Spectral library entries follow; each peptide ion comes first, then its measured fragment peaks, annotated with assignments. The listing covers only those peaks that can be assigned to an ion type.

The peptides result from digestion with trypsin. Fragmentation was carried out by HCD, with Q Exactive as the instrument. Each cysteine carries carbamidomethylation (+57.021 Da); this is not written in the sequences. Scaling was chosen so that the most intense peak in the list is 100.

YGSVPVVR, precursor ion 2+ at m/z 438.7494
70.066	27 [imm. P]
72.081	39 [imm. V]
112.087	6 [imm. R-NH3]
136.075	100 [imm. Y]
158.092	6 [y1-NH3]
169.133	5 [int(VP-CO)]
175.118	32 [y1]
193.096	12 [a2]
197.127	6 [int(VP)]
221.091	30 [b2]
235.657	17 [y4++]
290.112	24 [b3-H2O]
308.123	21 [b3]
379.196	6 [a4]
389.180	7 [b4-H2O]
407.195	63 [b4]
453.283	5 [y4-NH3]
470.307	91 [y4]
569.374	8 [y5]
656.405	22 [y6]
713.428	30 [y7]
Probability correct: 99%

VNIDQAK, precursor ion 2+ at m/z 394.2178
72.081	100 [imm. V]
84.081	2 [imm. K-NH3]
86.097	4 [imm. L/I]
129.102	3 [y1-H2O]
147.112	4 [y1]
186.122	3 [a2]
197.091	6 [b2-NH3]
200.138	4 [y2-H2O]
214.117	18 [b2]
218.149	5 [y2]
228.132	1 [int(NI)]
244.091	2 [int(DQ)]
315.128	1 [int(DQA)]
328.197	2 [y3-H2O]
329.179	4 [y3-NH3]
346.205	7 [y3]
357.174	3 [int(IDQ)]
461.233	17 [y4]
574.316	23 [y5]
671.330	11 [y6-NH3]
688.358	20 [y6]
Probability correct: 99%

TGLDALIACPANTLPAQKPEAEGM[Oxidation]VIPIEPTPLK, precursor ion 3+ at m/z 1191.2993
297.154	7 [int(PAQ)]
300.154	7 [int(LDA)]
357.247	11 [y3]
369.175	6 [b4-H2O]
387.185	18 [b4]
425.248	15 [int(PAQK)]
430.228	8 [a5]
440.211	21 [b5-H2O]
458.222	35 [b5]
543.312	22 [a6]
553.295	35 [b6-H2O]
555.349	28 [y5]
571.306	74 [b6]
656.395	14 [a7]
666.379	18 [b7-H2O]
684.389	49 [b7]
737.415	16 [b8-H2O]
755.427	26 [b8]
894.525	69 [y8]
897.443	6 [b9-H2O]
915.455	27 [b9]
933.004	11 [y17++]
1007.618	9 [y9]
1049.081	7 [y20-CH4SO++]
1081.078	66 [y20++]
1137.618	11 [y21++]
1188.150	8 [y22++]
1245.171	7 [y23++]
1297.216	17 [y25-CH4SO++]
1310.741	11 [y12]
1320.701	11 [y25-NH3++]
1329.208	100 [y25++]
1377.228	11 [y26-CH4SO++]
1393.708	7 [b14-H2O]
1400.718	11 [y26-NH3++]
1409.223	60 [y26++]
1444.741	98 [b28++]
1501.285	50 [y28++]
1510.818	6 [y14]
1672.900	7 [y16-CH4SO]
1736.908	30 [y16]
2161.146	13 [y20]
Probability correct: 99%

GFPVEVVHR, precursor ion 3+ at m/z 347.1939
110.071	5 [imm. H]
112.087	3 [imm. R-NH3]
120.080	100 [imm. F]
156.592	3 [y2++]
158.092	4 [y1-NH3]
175.118	21 [y1]
177.101	79 [a2]
205.096	10 [b2]
279.163	36 [y7+++]
311.175	5 [y5-H2O++]
312.176	9 [y2]
320.181	2 [y5++]
326.169	8 [int(PVE)]
369.714	8 [y6++]
411.243	10 [y3]
418.240	13 [y7++]
425.238	4 [int(PVEV)]
510.312	15 [y4]
639.354	43 [y5]
738.423	14 [y6]
Probability correct: 99%

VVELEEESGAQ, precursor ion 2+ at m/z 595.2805
84.045	13 [imm. E-H2O]
86.097	34 [imm. L/I]
101.071	12 [imm. Q]
102.055	11 [imm. E]
129.065	5 [y1-H2O]
130.049	48 [y1-NH3]
147.076	100 [y1]
171.148	26 [a2]
199.143	22 [b2]
200.102	3 [y2-H2O]
201.086	8 [y2-NH3]
201.122	5 [int(VE-CO)]
215.138	11 [int(EL-CO)]
218.113	16 [y2]
229.116	5 [int(VE)]
243.132	13 [int(EL)]
259.092	7 [int(EE)]
275.133	6 [y3]
328.185	15 [b3]
342.201	5 [int(VEL)]
345.139	4 [y4-NH3]
354.164	4 [int(ELE-H2O)]
362.165	12 [y4]
372.176	7 [int(ELE)]
441.269	6 [b4]
471.242	6 [int(VELE)]
501.216	4 [int(ELEE)]
570.314	6 [b5]
586.273	8 [p-H2O++]
699.348	4 [b6]
Probability correct: 99%